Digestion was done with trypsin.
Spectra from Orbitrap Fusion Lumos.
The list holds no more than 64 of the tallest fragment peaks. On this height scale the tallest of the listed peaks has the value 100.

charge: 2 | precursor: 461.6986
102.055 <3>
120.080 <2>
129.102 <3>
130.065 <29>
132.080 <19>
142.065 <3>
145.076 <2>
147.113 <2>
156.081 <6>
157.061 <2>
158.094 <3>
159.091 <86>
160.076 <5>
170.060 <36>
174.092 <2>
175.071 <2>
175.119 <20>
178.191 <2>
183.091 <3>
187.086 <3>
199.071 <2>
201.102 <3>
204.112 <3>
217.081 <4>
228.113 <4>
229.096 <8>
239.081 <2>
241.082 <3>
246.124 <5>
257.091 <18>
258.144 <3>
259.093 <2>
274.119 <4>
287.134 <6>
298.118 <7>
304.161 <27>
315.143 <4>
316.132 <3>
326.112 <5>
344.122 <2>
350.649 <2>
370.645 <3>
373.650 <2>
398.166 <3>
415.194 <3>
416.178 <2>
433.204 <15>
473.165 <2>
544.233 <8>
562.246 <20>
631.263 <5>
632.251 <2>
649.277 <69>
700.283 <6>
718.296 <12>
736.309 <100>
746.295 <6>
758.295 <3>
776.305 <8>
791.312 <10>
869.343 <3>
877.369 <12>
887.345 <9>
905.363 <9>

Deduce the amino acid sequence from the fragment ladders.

Precursor (2+) at m/z 461.6986: neutral mass 921.383 Da.

With water plus a proton (19.018) as the starting point, the y ladder from the C-terminus reads:
y1 175.119: +156.101 = R
y2 304.161: +129.042 = E
y3 433.204: +129.043 = E
y4 562.246: +129.042 = E
y5 649.277: +87.031 = S
y6 736.309: +87.032 = S
Step from the final y ion to the whole peptide (MH+): 186.08 = W

Assigned peptide WSSEEER, theoretical mass 921.383 Da.

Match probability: 99%
Fragment assignments: 736.309 [y6]; 159.091 [Imm-W]; 649.277 [y5]; 304.161 [y2]; 562.246 [y4]; 175.119 [y1]; 433.204 [y3]; 718.296 [y6-H2O]; 544.233 [y4-H2O]; 287.134 [y2-NH3]; 246.124 [a2]; 631.263 [y5-H2O]; 217.081 [internal SE]; 274.119 [b2]; 158.094 [y1-NH3]; 241.082 [internal EE-H2O]; 102.055 [Imm-E]; 415.194 [y3-H2O]; 259.093 [internal EE]; 199.071 [internal SE-H2O]; 632.251 [y5-NH3]; 157.061 [internal SS-H2O]; 416.178 [y3-NH3]; 175.071 [internal SS]